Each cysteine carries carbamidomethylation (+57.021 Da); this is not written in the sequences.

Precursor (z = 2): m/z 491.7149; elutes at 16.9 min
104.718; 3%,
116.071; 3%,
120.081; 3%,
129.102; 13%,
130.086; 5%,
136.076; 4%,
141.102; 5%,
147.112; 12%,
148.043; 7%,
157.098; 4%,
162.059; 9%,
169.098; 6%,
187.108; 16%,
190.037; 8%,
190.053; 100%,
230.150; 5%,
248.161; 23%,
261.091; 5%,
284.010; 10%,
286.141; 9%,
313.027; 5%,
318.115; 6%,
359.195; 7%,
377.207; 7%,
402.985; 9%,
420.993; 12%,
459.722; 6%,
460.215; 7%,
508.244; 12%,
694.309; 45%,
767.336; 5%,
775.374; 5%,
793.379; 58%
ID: [Acetyl]-M[Oxidation]VGEMETK
Match probability: 99%
Modified residues: acetylation on the N-terminus and oxidation on M1
Elemental formula: C39H67N9O16S2
Calculated mass: 981.4147 Da
Precursor error: +0.5 ppm
Protein: KH domain-containing RNA-binding protein QKI (QKI, Q96PU8)
Protein positions: 1-8
Species: Homo sapiens
Interpreted peaks: 190.053 b1; 793.379 y7; 694.309 y6; 248.161 y2; 129.102 y1-H2O; 508.244 y4; 147.112 y1; 286.141 int. VGE; 162.059 a1; 377.207 y3; 359.195 y3-H2O; 318.115 int. GEM; 130.086 y1-NH3; 230.150 y2-H2O; 261.091 int. EM; 775.374 y7-H2O; 157.098 int. VG

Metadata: Source species: Homo sapiens. The digesting enzyme was trypsin. Instrument: Orbitrap Fusion Lumos.